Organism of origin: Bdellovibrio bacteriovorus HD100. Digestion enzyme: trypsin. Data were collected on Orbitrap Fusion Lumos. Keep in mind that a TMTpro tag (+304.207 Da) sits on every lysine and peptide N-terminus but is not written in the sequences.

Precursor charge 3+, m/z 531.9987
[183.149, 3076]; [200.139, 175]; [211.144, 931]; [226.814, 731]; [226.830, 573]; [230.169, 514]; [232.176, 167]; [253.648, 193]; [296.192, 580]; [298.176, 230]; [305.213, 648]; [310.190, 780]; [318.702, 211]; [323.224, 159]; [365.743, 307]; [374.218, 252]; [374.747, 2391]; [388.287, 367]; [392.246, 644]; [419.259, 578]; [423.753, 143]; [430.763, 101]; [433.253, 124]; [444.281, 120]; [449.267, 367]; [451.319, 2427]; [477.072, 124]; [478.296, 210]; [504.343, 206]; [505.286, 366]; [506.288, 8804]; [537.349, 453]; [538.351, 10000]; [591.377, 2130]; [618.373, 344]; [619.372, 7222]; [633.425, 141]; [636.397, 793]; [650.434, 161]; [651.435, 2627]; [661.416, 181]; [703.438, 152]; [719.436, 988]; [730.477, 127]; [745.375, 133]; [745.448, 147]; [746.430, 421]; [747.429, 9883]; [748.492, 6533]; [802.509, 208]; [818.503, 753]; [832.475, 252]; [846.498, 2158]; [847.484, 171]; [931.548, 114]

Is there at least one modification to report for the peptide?
None.

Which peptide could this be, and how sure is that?
SGGIQVPISK [0.99]

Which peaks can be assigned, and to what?
183.149: PI-CO internal
211.144: PI internal
298.176: PIS internal
305.213: whole tag
365.743: y4-H2O^2
374.747: y4^2
392.246: b1
449.267: b2
451.319: y1
478.296: a3
506.288: b3
538.351: y2
591.377: a4
619.372: b4
633.425: y3-H2O
651.435: y3
719.436: a5
730.477: y4-H2O
747.429: b5
748.492: y4
818.503: a6
846.498: b6

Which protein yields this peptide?
Subtilisin-like serine protease (Bd2321, Q6MKR4), residues 430 to 439.

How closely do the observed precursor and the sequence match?
Computed m/z 531.9988, giving -0.3 ppm error.

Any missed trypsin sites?
None.

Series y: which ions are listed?
y1, y2, y3 and y4.